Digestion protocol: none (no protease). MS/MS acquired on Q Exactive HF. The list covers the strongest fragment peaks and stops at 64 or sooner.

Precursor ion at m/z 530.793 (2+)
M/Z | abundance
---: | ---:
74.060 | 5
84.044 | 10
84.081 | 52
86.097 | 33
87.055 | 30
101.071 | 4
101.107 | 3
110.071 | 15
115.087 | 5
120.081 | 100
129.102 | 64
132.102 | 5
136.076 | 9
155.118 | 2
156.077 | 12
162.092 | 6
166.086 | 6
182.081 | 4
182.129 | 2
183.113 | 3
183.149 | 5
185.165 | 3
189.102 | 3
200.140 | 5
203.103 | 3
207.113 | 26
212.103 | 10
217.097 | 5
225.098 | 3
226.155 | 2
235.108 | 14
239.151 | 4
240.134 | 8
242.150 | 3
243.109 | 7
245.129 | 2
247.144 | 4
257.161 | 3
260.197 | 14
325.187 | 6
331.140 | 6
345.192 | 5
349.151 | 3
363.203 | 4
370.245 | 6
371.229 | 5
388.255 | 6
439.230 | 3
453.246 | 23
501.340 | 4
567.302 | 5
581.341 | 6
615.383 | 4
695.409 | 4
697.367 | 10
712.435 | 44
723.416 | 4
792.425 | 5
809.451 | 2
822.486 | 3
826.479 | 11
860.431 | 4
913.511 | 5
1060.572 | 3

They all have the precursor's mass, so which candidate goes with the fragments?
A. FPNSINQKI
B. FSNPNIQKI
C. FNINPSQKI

Candidate B. A count of matched b and y ions gives 6 for A, 10 for B and 4 for C.

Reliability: 99%
Peak labels: 120.081 immonium F | 84.081 immonium K-NH3 | 712.435 y_6 | 86.097 immonium L/I | 87.055 immonium N | 207.113 a_2 | 260.197 y_2 | 235.108 b_2 | 826.479 y_7 | 212.103 int NP | 84.044 immonium Q-NH3 | 581.341 int PNIQK | 331.140 b_3-H2O | 325.187 int PNI | 370.245 y_3-H2O | 388.255 y_3 | 132.102 y_1 | 371.229 y_3-NH3 | 217.097 b_2-H2O | 913.511 y_8 | 101.071 immonium Q | 501.340 y_4 | 695.409 y_6-NH3 | 615.383 y_5 | 349.151 b_3 | 257.161 int QK | 242.150 int IQ | 101.107 immonium K | 439.230 int NPNI | 809.451 y_7-NH3
Likely also present: KAYPFPLSH, 2+, precursor 530.28. Ions: 156.077 y_1 | 200.140 b_2 | 243.109 y_2 | 363.203 b_3 | 453.246 y_4 | 697.367 y_6 | 860.431 y_7